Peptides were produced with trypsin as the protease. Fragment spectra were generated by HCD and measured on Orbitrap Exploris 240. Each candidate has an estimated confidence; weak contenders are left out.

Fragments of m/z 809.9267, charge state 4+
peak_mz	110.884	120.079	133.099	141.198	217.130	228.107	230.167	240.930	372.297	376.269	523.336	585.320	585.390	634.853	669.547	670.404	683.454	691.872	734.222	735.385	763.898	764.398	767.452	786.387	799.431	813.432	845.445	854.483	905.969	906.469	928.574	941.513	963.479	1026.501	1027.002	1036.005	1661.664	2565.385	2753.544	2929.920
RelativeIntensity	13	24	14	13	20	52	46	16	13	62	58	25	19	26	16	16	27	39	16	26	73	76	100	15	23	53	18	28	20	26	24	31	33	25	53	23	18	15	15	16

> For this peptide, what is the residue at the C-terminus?
That is lysine (K).

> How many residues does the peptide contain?
It has 26 residues.

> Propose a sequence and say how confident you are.
(tmt)-LQQRVEGEVNSGVGQDGSLLSSPFFK(tmt) [99%]

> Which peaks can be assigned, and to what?
* 120.079 = Imm-F
* 230.167 = cleaved tag
* 376.269 = y1+
* 523.336 = y2+
* 585.320 = b8++
* 634.853 = b9++
* 670.404 = y3+
* 691.872 = b10++
* 735.385 = b11++
* 763.898 = b12++
* 764.398 = b12++ M+1
* 767.452 = y4+
* 813.432 = b13++
* 854.483 = y5+
* 905.969 = b15++
* 906.469 = b15++ M+1
* 941.513 = y6+
* 963.479 = b16++
* 1026.501 = b18-H2O++
* 1027.002 = b18-NH3++

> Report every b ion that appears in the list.
b8, b9, b10, b11, b12, b13, b15 and b16.